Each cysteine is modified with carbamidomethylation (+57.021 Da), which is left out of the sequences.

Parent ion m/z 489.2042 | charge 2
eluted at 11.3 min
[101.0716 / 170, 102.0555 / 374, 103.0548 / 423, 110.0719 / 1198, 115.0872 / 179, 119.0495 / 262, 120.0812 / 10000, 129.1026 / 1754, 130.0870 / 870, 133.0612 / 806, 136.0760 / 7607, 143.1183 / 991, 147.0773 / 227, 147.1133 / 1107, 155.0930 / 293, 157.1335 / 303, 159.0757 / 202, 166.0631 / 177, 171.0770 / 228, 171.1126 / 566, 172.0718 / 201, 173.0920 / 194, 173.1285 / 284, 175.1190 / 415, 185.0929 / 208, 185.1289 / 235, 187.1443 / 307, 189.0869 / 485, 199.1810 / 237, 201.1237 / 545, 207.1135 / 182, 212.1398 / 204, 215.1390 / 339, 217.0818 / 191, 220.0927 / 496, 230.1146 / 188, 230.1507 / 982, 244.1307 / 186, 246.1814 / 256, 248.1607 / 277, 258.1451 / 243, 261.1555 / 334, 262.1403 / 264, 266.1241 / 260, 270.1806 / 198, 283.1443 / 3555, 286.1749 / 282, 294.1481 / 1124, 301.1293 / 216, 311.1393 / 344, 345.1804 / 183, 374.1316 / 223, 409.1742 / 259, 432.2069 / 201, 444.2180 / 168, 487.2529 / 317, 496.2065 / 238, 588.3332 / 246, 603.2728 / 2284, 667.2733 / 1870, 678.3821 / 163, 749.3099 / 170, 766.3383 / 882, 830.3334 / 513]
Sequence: FYGNSDM(+15.99)K
Estimated confidence: confident, 99%
Mods: oxidation on M7 | Elemental formula: C42H60N10O15S | Calculated mass: 976.3960 Da | Error: -2.2 ppm | Matched intensity: 70% | Backbone bonds with an ion: 6 of 7
Peak identities: 147.11 = y1, 294.15 = y2, 409.17 = y3, 496.21 = y4, 667.27 = y6, 830.33 = y7, 311.14 = b2, 129.10 = y1-H2O, 130.09 = y1-NH3, 230.15 = y2-CH4SO, 432.21 = y4-CH4SO, 603.27 = y6-CH4SO, 766.34 = y7-CH4SO, 283.14 = a2, 172.07 = int. GN, 374.13 = int. GNSD, 120.08 = F immonium, 136.08 = Y immonium

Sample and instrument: The proteins underwent trypsin digestion. The peptide ions were fragmented by HCD; the mass spectrometer was Q Exactive HF.